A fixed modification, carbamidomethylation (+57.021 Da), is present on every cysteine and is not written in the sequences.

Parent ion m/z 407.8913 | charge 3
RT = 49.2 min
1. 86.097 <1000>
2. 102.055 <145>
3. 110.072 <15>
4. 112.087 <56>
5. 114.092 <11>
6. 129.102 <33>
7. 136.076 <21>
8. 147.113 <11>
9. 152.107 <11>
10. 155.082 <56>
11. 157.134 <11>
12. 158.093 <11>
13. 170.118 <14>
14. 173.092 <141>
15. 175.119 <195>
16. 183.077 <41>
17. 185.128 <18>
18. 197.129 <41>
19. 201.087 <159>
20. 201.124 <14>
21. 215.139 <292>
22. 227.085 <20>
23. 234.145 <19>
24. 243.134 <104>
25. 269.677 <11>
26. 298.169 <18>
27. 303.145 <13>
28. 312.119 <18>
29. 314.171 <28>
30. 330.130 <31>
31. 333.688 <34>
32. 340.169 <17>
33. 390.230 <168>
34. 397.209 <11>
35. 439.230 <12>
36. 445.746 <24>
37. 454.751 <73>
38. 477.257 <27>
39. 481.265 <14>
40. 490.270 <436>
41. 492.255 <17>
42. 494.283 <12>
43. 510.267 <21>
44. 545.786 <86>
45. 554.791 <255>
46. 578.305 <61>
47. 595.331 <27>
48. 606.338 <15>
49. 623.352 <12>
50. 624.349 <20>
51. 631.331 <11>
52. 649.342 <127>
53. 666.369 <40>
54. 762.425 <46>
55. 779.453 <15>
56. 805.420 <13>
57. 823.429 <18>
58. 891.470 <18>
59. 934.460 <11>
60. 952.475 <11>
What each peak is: 175.119 -> y1 +R, 494.283 -> y3 +YR, 595.331 -> y4 +T, 298.169 -> y4²⁺, 666.369 -> y5 +A, 333.688 -> y5²⁺, 779.453 -> y6 +I, 390.230 -> y6²⁺, 454.751 -> y7²⁺ +E, 490.270 -> y8²⁺ +A, 554.791 -> y9²⁺ +E, 243.134 -> b2 +LE, 314.171 -> b3 +A, 158.093 -> y1-NH3, 477.257 -> y3-NH3, 578.305 -> y4-NH3, 649.342 -> y5-NH3, 762.425 -> y6-NH3, 891.470 -> y7-NH3, 445.746 -> y7-H2O²⁺, 481.265 -> y8-H2O²⁺, 545.786 -> y9-H2O²⁺, 215.139 -> a2, 155.082 -> int AT-H2O, 157.134 -> int IA-CO, 173.092 -> int AT, 183.077 -> int EA-H2O, 185.128 -> int IA, 201.087 -> int EA, 312.119 -> int EAE-H2O, 330.130 -> int EAE, 492.255 -> int ATYR, 86.097 -> immonium L/I, 102.055 -> immonium E, 112.087 -> immonium R-NH3, 136.076 -> immonium Y
Best hit: LEAEIATYRR
Probability: 99%
Modifications: none
Formula: C53H88N16O17
Theoretical neutral mass: 1220.6513 Da
Share of listed intensity explained: 91%
Cleavages seen: 8 of 9
Neutral mass: 1220.652 Da
Stretches of unproven order: Y8-R9

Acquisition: Species in the dataset: Escherichia coli and Homo sapiens. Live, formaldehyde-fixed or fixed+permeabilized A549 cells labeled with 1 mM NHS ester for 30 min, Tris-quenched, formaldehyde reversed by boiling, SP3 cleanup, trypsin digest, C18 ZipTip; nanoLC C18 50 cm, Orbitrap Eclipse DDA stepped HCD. Sample details: strain: A549; material: cells; treatment: 4% formaldehyde fixation + 0.1% Triton X-100 permeabilization; dose: 1 mM labeling reagent; time: 30 min labeling; medium: Ham's F-12K with 10% FBS. The protease used was trypsin. Instrument: Orbitrap Eclipse, HCD.